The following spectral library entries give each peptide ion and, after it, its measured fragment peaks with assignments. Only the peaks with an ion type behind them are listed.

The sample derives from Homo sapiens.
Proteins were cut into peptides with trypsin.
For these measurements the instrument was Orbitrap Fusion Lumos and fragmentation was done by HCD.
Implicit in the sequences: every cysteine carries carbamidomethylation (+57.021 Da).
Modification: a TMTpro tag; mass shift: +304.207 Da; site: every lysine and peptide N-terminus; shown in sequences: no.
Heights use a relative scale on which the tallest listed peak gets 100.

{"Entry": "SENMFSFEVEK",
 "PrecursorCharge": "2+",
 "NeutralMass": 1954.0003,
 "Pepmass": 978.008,
 "ms2": {"305.214": [38, "intact tag"],"392.246": [35, "b1+"],"451.320": [95, "y1+"],"493.294": [8, "a2+"],"521.289": [27, "b2+"],"580.362": [60, "y2+"],"635.331": [44, "b3+"],"679.430": [62, "y3+"],"738.377": [19, "a4+"],"766.371": [61, "b4+"],"808.471": [37, "y4+"],"885.444": [26, "a5+"],"913.440": [61, "b5+"],"955.539": [34, "y5+"],"969.002": [28, "parent-H2O++"],"972.474": [8, "a6+"],"982.459": [17, "b6-H2O+"],"1000.469": [49, "b6+"],"1042.571": [67, "y6+"],"1119.541": [13, "a7+"],"1129.529": [27, "b7-H2O+"],"1147.540": [34, "b7+"],"1189.639": [39, "y7+"],"1248.591": [13, "a8+"],"1276.581": [100, "b8+"],"1320.680": [19, "y8+"],"1375.651": [60, "b9+"],"1434.720": [24, "y9+"],"1487.664": [8, "b10-NH3+"],"1504.692": [45, "b10+"],"1563.754": [15, "y10+"]}}
Match confidence: 99%

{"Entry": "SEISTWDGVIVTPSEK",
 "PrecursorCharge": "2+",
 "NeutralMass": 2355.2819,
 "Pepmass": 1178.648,
 "ms2": {"305.215": [12, "intact tag"],"392.247": [12, "b1+"],"451.320": [37, "y1+"],"493.295": [7, "a2+"],"521.289": [28, "b2+"],"580.363": [7, "y2+"],"606.379": [7, "a3+"],"634.374": [25, "b3+"],"721.405": [13, "b4+"],"746.437": [6, "y4-H2O+"],"764.448": [100, "y4+"],"804.445": [16, "b5-H2O+"],"822.456": [22, "b5+"],"865.496": [53, "y5+"],"964.563": [23, "y6+"],"990.524": [7, "b6-H2O+"],"1008.531": [8, "b6+"],"1077.646": [18, "y7+"],"1123.559": [34, "b7+"],"1180.585": [14, "b8+"],"1233.738": [14, "y9+"],"1234.741": [15, "y9+ isotope"],"1251.655": [11, "a9+"],"1252.659": [12, "a9+ isotope"],"1279.651": [36, "b9+"],"1280.652": [40, "b9+ isotope"],"1392.737": [13, "b10+"],"1491.801": [9, "b11+"],"1574.848": [5, "b12-H2O+"],"1575.841": [7, "b12-H2O+ isotope"],"1592.845": [11, "b12+"]}}
Match confidence: 99%

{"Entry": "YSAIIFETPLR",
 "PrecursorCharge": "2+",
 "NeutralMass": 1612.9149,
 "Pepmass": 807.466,
 "ms2": {"175.119": [42, "y1+"],"305.214": [21, "intact tag"],"368.229": [46, "y3-NH3+"],"385.256": [18, "y3+"],"440.283": [24, "a1+"],"468.278": [54, "b1+"],"486.303": [100, "y4+"],"555.310": [22, "b2+"],"598.351": [9, "a3+"],"615.346": [8, "y5+"],"626.347": [40, "b3+"],"739.431": [70, "b4+"],"762.414": [17, "y6+"],"798.459": [19, "parent-H2O++"],"852.515": [57, "b5+"],"875.497": [20, "y7+"],"988.581": [15, "y8+"],"999.583": [24, "b6+"],"1059.619": [23, "y9+"],"1128.625": [41, "b7+"],"1146.650": [67, "y10+"],"1229.671": [12, "b8+"]}}
Match confidence: 99%

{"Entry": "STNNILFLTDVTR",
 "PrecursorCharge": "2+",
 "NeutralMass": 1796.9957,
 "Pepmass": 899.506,
 "ms2": {"175.119": [36, "y1+"],"259.140": [11, "y2-NH3+"],"276.167": [9, "y2+"],"305.215": [11, "intact tag"],"364.252": [6, "a1+"],"375.235": [100, "y3+"],"392.247": [28, "b1+"],"490.262": [14, "y4+"],"493.295": [10, "b2+"],"591.310": [16, "y5+"],"607.338": [13, "b3+"],"704.394": [18, "y6+"],"721.381": [48, "b4+"],"806.470": [11, "a5+"],"834.465": [51, "b5+"],"851.462": [28, "y7+"],"890.499": [26, "parent-H2O++"],"890.994": [40, "parent-NH3++"],"947.548": [49, "b6+"],"964.546": [39, "y8+"],"1066.622": [6, "a7+"],"1077.628": [17, "y9+"],"1094.616": [32, "b7+"],"1191.672": [19, "y10+"],"1207.699": [15, "b8+"],"1288.690": [8, "y11-NH3+"],"1305.714": [20, "y11+"],"1406.761": [37, "y12+"],"1423.775": [23, "b10+"]}}
Match confidence: 99%

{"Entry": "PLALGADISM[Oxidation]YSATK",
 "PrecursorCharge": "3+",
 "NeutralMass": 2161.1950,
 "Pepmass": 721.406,
 "ms2": {"136.075": [16, "immonium Y"],"201.123": [14, "int. IS"],"235.074": [22, "int. SM[Oxidation]"],"244.092": [18, "int. GAD"],"305.214": [21, "intact tag"],"357.176": [23, "int. LGAD"],"451.320": [85, "y1+"],"515.351": [30, "b2+"],"552.367": [75, "y2+"],"586.388": [87, "b3+"],"623.404": [51, "y3+"],"692.426": [11, "y4-H2O+"],"699.472": [44, "b4+"],"710.436": [73, "y4+"],"756.493": [22, "b5+"],"827.531": [26, "b6+"],"855.488": [8, "y5-H2O+"],"873.499": [36, "y5+"],"942.557": [100, "b7+"],"1055.639": [22, "b8+"],"1056.644": [26, "b8+ isotope"],"1142.673": [11, "b9+"],"1143.675": [12, "b9+ isotope"]}}
Match confidence: 99%